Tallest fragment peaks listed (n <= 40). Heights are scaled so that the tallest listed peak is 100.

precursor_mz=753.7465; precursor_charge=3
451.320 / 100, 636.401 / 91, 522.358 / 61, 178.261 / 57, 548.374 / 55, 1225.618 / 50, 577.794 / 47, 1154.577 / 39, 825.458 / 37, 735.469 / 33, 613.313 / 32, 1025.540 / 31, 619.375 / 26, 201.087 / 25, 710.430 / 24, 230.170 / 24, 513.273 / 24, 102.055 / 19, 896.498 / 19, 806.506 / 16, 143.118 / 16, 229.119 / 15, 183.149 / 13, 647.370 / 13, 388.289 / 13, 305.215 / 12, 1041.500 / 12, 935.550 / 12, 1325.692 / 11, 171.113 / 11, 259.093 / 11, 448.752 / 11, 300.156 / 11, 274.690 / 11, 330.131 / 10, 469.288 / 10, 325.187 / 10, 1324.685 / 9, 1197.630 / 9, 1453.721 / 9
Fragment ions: y1 +K[TMTpro] = 451.320, y2 +A = 522.358, y3 +N = 636.401, y4 +V = 735.469, y5 +A = 806.506, y6 +E = 935.550, b4 = 469.288, b6 +LQ = 710.430, b7 +D = 825.458, b8 +A = 896.498, b8++ = 448.752, b9 +E = 1025.540, b9++ = 513.273, b10 +E = 1154.577, b10++ = 577.794, b11 +A = 1225.618, b11++ = 613.313, b12 +V = 1324.685, b13 +E = 1453.721, y3-NH3 = 619.375, a11 = 1197.630, int. AV-CO = 143.118, int. AV = 171.113, int. AE = 201.087, int. VE = 229.119, int. EE = 259.093, int. EAV = 300.156, int. AEE = 330.131, imm. E = 102.055, intact tag = 305.215, b12 iso1 = 1325.692
Top hit: LAQRLQDAEEAVEAVNAK[TMTpro] (confidence 0.99)
Theoretical neutral mass: 2258.2191 Da | Bonds covered: 13 of 17 | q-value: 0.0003 | Neutral mass: 2258.218 Da | Order taken from the database: L1-R4, L5-Q6

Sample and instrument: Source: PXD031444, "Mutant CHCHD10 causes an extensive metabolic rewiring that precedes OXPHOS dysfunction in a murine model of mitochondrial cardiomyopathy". This one is from Mus musculus. Conditions of this sample: material: heart. Proteins were subjected to digestion with trypsin. Run on Orbitrap Fusion Lumos, fragmented with HCD.